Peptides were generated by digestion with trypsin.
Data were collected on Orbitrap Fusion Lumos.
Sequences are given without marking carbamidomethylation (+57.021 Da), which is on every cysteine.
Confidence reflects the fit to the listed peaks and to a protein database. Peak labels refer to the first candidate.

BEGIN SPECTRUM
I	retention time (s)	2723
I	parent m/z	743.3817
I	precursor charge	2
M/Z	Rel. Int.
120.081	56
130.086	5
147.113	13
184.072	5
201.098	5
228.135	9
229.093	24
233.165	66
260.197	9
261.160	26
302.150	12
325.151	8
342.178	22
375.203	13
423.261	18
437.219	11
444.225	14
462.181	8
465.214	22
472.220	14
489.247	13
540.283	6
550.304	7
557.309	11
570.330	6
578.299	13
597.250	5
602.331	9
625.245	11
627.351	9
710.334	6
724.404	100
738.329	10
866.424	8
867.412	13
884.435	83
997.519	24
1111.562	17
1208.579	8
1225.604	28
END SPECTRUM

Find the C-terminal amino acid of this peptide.
Lysine (K).

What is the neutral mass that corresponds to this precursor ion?
1484.749 Da, the result of (m/z minus 1.00728) times 2.

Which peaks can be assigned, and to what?
- 147.113: y1
- 260.197: y2
- 423.261: y3
- 570.330: y4
- 627.351: y5
- 724.404: y6
- 884.435: y7
- 997.519: y8
- 1111.562: y9
- 1225.604: y10
- 261.160: b2
- 375.203: b3
- 489.247: b4
- 602.331: b5
- 130.086: y1-NH3
- 867.412: y7-NH3
- 472.220: b4-NH3
- 233.165: a2
- 201.098: int(NN-CO)
- 228.135: int(LN)
- 229.093: int(NN)
- 302.150: int(PGF)
- 342.178: int(LNN)
- 462.181: int(CPGF)
- 465.214: int(PGFY)
- 578.299: int(PGFYI)
- 120.081: Imm-F

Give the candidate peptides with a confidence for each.
  FLNNICPGFYIK, 99%